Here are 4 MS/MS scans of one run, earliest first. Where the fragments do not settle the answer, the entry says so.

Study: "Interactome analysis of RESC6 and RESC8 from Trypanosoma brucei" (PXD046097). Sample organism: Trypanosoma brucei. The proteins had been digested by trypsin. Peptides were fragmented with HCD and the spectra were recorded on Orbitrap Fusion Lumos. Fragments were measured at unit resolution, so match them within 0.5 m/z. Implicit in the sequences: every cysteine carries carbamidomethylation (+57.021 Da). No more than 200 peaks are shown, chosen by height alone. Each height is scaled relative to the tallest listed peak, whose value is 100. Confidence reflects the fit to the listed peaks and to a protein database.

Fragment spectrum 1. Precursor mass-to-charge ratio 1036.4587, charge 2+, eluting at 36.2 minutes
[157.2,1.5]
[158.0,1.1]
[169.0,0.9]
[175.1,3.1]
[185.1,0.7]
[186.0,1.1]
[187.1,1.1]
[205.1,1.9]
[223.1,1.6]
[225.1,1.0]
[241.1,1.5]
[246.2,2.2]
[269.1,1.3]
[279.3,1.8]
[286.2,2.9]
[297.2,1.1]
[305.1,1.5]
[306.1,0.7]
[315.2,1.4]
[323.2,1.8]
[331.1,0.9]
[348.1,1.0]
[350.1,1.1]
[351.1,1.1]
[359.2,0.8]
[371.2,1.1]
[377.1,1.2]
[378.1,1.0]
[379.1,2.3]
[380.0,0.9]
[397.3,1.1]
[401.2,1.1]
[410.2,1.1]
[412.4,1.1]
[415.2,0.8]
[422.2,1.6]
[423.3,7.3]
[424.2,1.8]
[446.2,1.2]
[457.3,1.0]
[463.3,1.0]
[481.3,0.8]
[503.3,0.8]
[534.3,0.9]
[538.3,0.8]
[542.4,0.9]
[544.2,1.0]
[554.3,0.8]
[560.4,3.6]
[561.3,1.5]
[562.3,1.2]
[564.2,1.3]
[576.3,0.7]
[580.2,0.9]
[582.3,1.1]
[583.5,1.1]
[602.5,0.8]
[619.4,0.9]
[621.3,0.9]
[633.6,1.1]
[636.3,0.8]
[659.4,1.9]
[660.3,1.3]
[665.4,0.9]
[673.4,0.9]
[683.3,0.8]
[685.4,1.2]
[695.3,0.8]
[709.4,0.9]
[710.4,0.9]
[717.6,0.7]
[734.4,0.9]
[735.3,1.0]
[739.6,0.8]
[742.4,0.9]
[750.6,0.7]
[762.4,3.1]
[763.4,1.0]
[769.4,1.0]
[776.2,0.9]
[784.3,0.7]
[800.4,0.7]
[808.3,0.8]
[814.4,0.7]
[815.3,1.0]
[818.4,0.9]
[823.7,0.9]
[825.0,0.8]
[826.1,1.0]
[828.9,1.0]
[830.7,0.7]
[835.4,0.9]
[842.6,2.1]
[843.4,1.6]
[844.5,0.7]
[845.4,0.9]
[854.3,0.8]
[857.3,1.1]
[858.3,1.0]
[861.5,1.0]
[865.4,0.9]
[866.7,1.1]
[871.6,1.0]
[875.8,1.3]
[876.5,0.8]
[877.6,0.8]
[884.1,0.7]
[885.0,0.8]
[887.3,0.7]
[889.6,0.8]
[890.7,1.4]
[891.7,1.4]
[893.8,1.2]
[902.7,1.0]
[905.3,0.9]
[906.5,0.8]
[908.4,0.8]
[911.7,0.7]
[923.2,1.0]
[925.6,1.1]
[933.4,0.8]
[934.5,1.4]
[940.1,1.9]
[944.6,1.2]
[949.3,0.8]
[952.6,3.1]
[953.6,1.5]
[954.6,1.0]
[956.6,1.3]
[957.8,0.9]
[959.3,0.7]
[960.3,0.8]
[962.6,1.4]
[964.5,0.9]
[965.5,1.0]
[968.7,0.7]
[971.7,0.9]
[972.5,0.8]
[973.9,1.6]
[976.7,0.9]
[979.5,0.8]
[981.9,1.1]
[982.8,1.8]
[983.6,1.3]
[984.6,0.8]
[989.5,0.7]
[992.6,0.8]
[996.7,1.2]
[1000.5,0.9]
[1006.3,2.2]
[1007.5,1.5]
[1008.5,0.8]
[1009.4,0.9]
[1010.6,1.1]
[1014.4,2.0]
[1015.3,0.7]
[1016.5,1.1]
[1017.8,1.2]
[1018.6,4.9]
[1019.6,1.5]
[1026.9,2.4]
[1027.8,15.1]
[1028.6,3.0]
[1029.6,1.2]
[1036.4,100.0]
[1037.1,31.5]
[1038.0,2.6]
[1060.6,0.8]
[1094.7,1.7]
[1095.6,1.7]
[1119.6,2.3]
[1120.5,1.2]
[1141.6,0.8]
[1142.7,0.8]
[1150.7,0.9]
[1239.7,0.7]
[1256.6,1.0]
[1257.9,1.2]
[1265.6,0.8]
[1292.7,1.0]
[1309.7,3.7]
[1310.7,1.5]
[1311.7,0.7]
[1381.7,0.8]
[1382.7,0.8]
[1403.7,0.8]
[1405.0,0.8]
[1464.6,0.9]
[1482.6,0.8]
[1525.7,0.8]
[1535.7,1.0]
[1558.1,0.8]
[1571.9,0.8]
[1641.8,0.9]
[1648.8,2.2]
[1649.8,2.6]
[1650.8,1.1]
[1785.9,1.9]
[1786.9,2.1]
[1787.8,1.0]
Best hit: REPYSEPMEHYNDTFR via the M+1 peak (0.99)
Bonds covered: 8 of 15; Protein match: Fe2OG dioxygenase domain-containing protein (Tb11.01.2740, Q383I2)
Annotation: {"157.2": "y1-H2O", "175.1": "y1", "269.1": "b2-NH3", "286.2": "b2", "305.1": "y2-NH3", "423.3": "y3", "424.2": "y3 isotope", "538.3": "y4", "560.4": "b9^2+", "734.4": "a6", "762.4": "b6", "763.4": "b6 isotope", "842.6": "b7-NH3", "934.5": "y7-H2O", "952.6": "y7", "953.6": "y7 isotope", "1026.9": "prec-H2O^2+", "1027.8": "prec-NH3^2+", "1119.6": "b9", "1120.5": "b9 isotope", "1256.6": "b10", "1309.7": "y10", "1310.7": "y10 isotope", "1525.7": "y12", "1648.8": "b13", "1649.8": "b13 isotope", "1785.9": "y14", "1786.9": "y14 isotope"}

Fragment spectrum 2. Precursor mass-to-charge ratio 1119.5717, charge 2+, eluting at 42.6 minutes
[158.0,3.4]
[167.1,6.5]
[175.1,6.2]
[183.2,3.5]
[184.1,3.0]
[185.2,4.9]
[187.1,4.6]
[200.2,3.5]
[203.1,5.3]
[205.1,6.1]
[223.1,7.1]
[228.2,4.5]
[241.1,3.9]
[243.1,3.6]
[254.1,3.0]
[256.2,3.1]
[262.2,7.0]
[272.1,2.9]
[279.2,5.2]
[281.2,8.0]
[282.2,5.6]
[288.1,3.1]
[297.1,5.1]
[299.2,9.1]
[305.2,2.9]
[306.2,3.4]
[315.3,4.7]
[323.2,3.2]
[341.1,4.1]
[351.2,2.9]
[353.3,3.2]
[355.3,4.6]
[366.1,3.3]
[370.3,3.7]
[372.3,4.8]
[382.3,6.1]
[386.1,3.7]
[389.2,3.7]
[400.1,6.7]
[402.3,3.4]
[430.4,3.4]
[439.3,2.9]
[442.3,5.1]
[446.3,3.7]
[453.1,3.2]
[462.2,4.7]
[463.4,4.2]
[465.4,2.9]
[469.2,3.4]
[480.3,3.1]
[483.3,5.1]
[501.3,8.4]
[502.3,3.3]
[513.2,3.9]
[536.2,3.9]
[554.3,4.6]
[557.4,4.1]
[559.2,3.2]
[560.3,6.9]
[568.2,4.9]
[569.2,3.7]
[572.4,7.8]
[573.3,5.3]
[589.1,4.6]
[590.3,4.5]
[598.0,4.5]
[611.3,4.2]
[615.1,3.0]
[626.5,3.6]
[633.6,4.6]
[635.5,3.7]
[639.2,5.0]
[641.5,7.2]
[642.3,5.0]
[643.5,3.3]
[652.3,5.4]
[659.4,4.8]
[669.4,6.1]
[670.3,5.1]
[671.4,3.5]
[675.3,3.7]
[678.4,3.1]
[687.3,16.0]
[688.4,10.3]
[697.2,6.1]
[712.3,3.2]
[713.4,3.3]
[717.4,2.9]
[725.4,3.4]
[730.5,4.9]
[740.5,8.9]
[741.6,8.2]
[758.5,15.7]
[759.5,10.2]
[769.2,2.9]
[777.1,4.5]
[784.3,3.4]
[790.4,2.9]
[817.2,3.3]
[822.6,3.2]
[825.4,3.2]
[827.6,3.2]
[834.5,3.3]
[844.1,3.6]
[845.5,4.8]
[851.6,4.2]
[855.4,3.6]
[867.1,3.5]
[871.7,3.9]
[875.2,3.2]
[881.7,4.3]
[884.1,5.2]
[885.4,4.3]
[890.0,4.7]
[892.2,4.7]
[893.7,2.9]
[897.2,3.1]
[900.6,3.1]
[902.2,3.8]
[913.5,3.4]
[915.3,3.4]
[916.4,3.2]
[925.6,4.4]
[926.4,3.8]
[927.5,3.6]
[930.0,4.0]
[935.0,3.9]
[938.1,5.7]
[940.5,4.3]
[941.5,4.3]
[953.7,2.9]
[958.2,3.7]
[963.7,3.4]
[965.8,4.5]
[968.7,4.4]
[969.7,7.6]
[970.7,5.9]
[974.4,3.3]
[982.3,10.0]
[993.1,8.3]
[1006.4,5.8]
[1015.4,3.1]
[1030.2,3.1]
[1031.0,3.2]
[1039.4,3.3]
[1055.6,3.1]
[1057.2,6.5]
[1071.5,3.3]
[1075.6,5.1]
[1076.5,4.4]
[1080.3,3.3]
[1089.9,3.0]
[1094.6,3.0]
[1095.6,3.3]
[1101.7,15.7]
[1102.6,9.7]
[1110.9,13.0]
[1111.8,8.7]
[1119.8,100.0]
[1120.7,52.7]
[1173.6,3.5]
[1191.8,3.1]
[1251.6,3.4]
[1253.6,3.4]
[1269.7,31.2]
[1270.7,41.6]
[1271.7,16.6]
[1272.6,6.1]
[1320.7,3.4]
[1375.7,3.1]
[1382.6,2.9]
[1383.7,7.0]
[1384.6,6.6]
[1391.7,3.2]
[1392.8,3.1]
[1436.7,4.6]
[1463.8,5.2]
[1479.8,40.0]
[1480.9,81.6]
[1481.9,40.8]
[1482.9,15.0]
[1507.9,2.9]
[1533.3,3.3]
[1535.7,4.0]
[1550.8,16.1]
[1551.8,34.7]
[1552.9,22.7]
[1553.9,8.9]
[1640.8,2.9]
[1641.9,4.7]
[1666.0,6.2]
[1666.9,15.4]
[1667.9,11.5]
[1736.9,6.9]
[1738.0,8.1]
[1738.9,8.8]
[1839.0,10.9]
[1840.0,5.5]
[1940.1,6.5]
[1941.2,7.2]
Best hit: KAVTTADAPLPSCTFNTTVSR via the M+1 peak (0.98)
Bonds covered: 11 of 20; Protein match: Uncharacterized protein (Tb11.02.2530, Q385S6)
Annotation: {"175.1": "y1", "183.2": "b2-NH3", "200.2": "b2", "262.2": "y2", "281.2": "b3-H2O", "299.2": "b3", "372.3": "a4", "382.3": "b4-H2O", "483.3": "b5-H2O", "501.3": "b5", "502.3": "b5 isotope", "554.3": "b6-H2O", "572.4": "b6", "669.4": "b7-H2O", "687.3": "b7", "730.5": "a8", "740.5": "b8-H2O or y13^2+", "758.5": "b8", "925.6": "y8", "968.7": "b10", "1251.6": "y11-H2O", "1269.7": "y11", "1382.6": "y12", "1479.8": "y13", "1550.8": "y14", "1736.9": "y16", "1738.0": "y16 isotope"}

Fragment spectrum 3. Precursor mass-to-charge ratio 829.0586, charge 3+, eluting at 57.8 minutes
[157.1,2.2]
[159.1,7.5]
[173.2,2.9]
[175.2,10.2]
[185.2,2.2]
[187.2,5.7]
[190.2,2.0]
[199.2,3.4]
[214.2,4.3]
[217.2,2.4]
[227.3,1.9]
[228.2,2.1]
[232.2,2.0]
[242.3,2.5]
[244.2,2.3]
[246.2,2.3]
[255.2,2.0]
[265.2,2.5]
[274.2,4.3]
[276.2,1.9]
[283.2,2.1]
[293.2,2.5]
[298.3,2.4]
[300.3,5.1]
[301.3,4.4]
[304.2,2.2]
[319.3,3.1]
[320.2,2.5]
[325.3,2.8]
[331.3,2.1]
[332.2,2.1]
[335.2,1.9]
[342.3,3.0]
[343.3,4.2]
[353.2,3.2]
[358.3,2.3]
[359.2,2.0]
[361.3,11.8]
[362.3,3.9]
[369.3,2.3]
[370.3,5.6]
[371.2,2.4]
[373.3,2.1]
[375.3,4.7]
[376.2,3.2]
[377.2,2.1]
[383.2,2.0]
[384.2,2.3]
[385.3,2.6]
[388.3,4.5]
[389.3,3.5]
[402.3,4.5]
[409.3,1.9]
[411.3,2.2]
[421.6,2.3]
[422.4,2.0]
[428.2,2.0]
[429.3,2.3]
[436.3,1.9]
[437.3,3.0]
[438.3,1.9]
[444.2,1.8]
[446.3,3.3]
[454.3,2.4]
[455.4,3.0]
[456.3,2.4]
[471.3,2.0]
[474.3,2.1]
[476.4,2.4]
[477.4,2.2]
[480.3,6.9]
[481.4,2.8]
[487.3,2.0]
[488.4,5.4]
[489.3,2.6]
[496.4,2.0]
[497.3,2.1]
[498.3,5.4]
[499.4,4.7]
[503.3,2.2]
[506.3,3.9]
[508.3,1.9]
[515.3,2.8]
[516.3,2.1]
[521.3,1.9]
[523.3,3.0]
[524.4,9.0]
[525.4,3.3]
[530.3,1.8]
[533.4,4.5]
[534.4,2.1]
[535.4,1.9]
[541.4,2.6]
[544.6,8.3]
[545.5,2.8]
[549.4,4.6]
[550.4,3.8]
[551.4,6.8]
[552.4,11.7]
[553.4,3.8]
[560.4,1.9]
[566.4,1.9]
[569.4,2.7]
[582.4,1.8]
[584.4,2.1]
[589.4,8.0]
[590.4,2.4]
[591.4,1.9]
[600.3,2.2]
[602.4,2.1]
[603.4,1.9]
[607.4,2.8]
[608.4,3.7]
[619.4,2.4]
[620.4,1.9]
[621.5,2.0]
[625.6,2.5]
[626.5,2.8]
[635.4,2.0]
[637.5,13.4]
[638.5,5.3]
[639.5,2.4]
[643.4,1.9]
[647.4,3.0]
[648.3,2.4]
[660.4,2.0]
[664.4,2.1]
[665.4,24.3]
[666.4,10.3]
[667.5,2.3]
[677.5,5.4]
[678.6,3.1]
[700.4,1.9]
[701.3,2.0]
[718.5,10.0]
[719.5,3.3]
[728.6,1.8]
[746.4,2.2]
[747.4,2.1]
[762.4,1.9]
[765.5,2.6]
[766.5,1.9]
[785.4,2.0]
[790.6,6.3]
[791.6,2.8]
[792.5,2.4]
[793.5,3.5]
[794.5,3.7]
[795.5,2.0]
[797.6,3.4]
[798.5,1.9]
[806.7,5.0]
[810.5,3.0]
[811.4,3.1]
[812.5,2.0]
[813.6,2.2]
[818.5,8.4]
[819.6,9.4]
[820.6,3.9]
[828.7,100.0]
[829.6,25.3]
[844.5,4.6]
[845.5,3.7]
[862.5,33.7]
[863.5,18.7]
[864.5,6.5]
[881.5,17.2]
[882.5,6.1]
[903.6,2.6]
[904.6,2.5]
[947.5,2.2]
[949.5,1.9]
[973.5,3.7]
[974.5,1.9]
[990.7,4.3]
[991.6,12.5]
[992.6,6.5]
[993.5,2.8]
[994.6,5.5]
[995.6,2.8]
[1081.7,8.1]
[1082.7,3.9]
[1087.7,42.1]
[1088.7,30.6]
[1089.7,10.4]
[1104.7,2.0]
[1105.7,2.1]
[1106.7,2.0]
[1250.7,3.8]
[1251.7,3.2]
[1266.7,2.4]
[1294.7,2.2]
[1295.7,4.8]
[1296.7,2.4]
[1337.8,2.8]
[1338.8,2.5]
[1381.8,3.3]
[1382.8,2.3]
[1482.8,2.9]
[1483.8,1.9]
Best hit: GSSELQCLQTN[Deamidated]GQSLYETIAER (0.80); or GSSELQCLQTNGQ[Deamidated]SLYETIAER (0.05)
Protein match: Orotidine 5'-phosphate decarboxylase (Tb05.6E7.750, Q57U85)
Annotation for the leading candidate: {"175.2": "y1", "214.2": "b3-H2O", "232.2": "b3", "304.2": "y2", "343.3": "b4-H2O", "361.3": "b4", "362.3": "b4 isotope", "375.3": "y3", "474.3": "b5", "488.4": "y4", "584.4": "b6-H2O", "589.4": "y5", "590.4": "y5 isotope", "602.4": "b6", "700.4": "y6-H2O", "718.5": "y6", "719.5": "y6 isotope", "762.4": "b7", "862.5": "y15^2+", "881.5": "y7", "882.5": "y7 isotope", "990.7": "b18-H2O^2+", "994.6": "y8", "995.6": "y8 isotope", "1081.7": "y9", "1082.7": "y9 isotope", "1104.7": "b10", "1266.7": "y11", "1381.8": "y12", "1382.8": "y12 isotope", "1482.8": "y13", "1483.8": "y13 isotope"}

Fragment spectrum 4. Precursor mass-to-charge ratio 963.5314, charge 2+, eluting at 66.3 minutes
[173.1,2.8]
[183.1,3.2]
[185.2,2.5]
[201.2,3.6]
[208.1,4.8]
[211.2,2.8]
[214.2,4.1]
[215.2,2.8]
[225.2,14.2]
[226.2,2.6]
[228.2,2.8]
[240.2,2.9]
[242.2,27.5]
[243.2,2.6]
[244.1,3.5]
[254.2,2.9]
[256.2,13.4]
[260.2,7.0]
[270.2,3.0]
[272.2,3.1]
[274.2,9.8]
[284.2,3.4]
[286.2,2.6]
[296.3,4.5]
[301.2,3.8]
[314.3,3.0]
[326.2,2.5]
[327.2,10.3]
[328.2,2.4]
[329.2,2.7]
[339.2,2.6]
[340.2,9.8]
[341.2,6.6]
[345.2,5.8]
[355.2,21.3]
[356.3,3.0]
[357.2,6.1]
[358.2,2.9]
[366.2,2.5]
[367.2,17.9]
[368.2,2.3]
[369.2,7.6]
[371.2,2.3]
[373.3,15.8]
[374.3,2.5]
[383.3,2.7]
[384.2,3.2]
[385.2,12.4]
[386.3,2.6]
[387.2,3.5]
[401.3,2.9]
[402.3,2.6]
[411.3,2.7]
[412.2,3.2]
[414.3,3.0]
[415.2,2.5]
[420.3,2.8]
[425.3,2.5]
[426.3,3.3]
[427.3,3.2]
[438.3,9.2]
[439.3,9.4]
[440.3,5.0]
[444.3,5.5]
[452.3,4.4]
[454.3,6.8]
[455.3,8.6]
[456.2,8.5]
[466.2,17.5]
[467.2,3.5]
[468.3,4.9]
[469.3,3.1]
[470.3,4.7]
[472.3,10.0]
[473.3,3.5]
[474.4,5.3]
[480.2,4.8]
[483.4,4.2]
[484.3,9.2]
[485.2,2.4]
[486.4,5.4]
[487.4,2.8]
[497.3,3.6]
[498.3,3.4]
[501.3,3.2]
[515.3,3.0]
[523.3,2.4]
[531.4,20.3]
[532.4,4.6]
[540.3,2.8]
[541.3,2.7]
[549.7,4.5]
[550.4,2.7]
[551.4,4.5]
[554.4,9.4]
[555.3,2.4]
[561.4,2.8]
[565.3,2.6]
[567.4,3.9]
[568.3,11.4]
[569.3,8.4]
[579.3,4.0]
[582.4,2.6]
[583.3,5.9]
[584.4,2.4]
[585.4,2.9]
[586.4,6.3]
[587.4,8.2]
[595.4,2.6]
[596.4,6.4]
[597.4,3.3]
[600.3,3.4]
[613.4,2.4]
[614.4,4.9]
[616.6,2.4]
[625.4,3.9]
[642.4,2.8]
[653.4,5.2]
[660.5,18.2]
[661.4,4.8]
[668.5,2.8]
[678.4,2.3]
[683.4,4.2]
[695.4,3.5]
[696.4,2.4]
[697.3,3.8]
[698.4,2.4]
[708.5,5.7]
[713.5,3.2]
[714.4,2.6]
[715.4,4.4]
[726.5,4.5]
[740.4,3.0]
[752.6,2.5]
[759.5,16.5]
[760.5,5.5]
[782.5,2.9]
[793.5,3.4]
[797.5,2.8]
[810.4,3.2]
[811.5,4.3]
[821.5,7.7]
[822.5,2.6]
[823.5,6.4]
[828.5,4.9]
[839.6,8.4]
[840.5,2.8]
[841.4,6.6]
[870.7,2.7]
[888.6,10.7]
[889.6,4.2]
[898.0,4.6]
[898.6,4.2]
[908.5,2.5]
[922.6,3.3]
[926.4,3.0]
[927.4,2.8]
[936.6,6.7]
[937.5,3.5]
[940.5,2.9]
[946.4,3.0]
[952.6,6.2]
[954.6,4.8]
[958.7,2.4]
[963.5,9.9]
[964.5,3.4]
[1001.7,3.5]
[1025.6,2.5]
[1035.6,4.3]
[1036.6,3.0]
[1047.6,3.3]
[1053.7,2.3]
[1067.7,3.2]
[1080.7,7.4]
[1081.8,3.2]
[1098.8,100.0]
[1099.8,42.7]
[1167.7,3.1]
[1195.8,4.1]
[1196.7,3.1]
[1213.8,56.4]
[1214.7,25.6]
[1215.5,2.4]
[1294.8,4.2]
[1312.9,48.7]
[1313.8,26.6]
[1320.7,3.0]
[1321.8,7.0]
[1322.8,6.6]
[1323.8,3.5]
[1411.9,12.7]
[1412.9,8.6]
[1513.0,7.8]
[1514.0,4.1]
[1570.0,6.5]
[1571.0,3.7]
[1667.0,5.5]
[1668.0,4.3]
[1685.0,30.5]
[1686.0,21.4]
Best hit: LQN[Deamidated]GTVVDPLEVEGTLIK (0.99)
Precursor mass error: +6.5 ppm; Bonds covered: 15 of 17; Protein match: Long-chain-fatty acid-CoA ligase protein, putative (Tb11.02.2070, Q385W8)
Annotation: {"214.2": "a2", "225.2": "b2-NH3", "242.2": "b2", "260.2": "y2", "339.2": "b3-H2O", "340.2": "b3-NH3", "357.2": "b3", "373.3": "y3", "374.3": "y3 isotope", "414.3": "b4", "474.4": "y4", "497.3": "b5-H2O", "515.3": "b5", "531.4": "y5", "532.4": "y5 isotope", "586.4": "a6", "596.4": "b6-H2O", "614.4": "b6", "660.5": "y6", "661.4": "y6 isotope", "695.4": "b7-H2O", "713.5": "b7", "759.5": "y7", "760.5": "y7 isotope", "811.5": "b8-NH3", "828.5": "b8", "888.6": "y8", "889.6": "y8 isotope", "908.5": "b9-NH3", "1001.7": "y9", "1080.7": "y10-H2O", "1098.8": "y10", "1099.8": "y10 isotope", "1167.7": "b11", "1195.8": "y11-H2O", "1213.8": "y11", "1214.7": "y11 isotope", "1312.9": "y12", "1313.8": "y12 isotope", "1411.9": "y13", "1412.9": "y13 isotope", "1513.0": "y14", "1514.0": "y14 isotope", "1570.0": "y15", "1571.0": "y15 isotope", "1685.0": "y16", "1686.0": "y16 isotope"}